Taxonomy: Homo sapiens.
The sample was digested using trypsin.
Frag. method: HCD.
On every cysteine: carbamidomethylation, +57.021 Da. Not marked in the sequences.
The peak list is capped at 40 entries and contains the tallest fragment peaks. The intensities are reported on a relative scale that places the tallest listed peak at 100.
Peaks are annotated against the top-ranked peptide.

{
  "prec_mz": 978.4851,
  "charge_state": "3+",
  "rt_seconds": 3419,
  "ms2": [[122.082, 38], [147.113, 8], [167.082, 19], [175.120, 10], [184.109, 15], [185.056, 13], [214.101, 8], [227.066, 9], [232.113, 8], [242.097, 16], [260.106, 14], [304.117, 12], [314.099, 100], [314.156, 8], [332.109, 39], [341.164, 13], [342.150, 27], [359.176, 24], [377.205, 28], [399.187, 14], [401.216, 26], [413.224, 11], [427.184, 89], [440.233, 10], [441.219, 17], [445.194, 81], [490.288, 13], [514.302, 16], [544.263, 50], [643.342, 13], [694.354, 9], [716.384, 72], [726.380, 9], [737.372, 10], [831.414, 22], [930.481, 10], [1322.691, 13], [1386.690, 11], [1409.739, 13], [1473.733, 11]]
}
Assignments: 342.150 is b3-NH3 | 401.216 is y3 | 359.176 is b3 | 441.219 is b4-NH3 | 242.097 is b2-H2O | 514.302 is y4 | 260.106 is b2 | 1409.739 is y12-CH4SO | 341.164 is b3-H2O | 643.342 is y5 | 1386.690 is y11 | 1473.733 is y12 | 440.233 is b4-H2O | 175.120 is y1 | 737.372 is y12²⁺ | 726.380 is y6-CH4SO | 232.113 is a2
Sequences that fit: {"QMVVLEEEFQNISPEELKM[Oxidation]ELPER": "90%"}
PTMs: oxidation on M19
Elemental formula: C127H205N31O44S2
Mass error: +4.7 ppm
Matched intensity: 27%
Source protein: Glia maturation factor gamma (GMFG, O60234)
Location: 41-64
Residues whose order the peaks leave open: Q1-M2, V4-I12, P14-M19, P22-E23